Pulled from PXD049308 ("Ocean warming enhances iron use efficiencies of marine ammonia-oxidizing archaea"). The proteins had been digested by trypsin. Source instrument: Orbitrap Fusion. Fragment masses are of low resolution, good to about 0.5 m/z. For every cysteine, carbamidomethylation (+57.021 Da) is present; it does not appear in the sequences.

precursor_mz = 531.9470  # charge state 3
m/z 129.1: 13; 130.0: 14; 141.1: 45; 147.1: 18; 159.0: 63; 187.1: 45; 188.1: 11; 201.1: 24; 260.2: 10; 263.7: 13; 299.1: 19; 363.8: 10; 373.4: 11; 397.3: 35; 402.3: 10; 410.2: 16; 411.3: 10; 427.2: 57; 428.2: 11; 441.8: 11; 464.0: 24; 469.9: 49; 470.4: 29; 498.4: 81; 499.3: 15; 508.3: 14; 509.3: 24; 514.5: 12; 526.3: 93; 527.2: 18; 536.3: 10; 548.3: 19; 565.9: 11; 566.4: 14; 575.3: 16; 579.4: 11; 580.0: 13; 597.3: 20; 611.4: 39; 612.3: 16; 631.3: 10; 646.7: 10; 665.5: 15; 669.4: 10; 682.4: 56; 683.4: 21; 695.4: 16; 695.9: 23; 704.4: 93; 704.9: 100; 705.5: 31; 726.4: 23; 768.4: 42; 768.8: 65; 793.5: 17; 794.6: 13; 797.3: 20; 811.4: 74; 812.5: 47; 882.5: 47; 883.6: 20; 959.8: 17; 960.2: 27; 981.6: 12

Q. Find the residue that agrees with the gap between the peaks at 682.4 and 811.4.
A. The spacing comes out at 129.0. That corresponds to glutamate (E), residue mass 129.0.

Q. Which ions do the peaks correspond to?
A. y1 147.1; y2 260.2; y3 397.3; y4 498.4; y5 611.4; y6 682.4; y7 811.4; y8 882.5; y8(2+) 441.8; y9 981.6; y10(2+) 548.3; y14(2+) 704.4; y14(3+) 469.9; y15(2+) 768.8; b2 187.1; y1-H2O 129.1; y7-H2O 793.5; a2 159.0; precursor-H2O(3+) 526.3; y4 13C 499.3; y5 13C 612.3; y6 13C 683.4; y7 13C 812.5; y8 13C 883.6

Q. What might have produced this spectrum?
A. GEPGTGNVAEAITHIK (0.99)

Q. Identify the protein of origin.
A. pyridoxal 5'-phosphate synthase (glutamine hydrolyzing) (Nmar_1479, A9A4S1), residues 172 to 187.